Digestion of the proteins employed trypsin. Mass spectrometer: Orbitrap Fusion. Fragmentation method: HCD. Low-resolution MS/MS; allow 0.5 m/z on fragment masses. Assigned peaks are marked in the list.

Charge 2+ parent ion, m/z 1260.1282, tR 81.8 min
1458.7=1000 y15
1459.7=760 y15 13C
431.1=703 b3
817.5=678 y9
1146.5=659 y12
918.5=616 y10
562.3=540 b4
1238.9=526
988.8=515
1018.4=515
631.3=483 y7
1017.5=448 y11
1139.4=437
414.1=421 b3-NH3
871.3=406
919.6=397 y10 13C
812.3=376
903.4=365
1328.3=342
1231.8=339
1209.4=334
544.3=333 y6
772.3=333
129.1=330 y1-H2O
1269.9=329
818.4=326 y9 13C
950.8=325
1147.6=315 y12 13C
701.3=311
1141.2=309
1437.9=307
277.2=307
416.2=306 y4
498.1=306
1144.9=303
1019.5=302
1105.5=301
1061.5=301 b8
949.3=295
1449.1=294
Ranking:
  MQK[Carbamyl]MQEEIAQLEVTGESGAGLVK (tentative)
Precursor neutral mass: 2518.242 Da